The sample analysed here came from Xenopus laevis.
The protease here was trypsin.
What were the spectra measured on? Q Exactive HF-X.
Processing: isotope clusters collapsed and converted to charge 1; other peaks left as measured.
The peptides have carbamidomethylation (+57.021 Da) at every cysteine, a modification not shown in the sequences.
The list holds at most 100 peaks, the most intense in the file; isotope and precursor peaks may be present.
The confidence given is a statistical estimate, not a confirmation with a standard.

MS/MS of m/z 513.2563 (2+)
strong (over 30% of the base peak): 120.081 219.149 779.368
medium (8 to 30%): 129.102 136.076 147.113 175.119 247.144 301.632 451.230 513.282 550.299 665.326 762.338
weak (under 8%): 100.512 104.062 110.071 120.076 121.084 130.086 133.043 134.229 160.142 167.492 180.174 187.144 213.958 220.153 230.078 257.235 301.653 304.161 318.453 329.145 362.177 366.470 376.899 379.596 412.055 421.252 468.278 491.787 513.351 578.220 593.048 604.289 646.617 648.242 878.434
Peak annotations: 175.12 y1 | 304.16 y2 | 451.23 y3 | 550.30 y4 | 665.33 y5 | 779.37 y6 | 878.43 y7 | 247.14 b2 | 762.34 y6-NH3 | 219.15 a2 | 230.08 internal ND | 329.15 internal VND | 120.08 imm(F) | 121.08 imm(F) M+1 | 220.15 a2 M+1
Best hit: FVNDVFER (prob. 99%)
Modifications: none; Chemical formula: C47H68N12O14; Share of listed intensity explained: 70%; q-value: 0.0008; Termini: one end was not made by the enzyme; Residues whose order the peaks leave open: none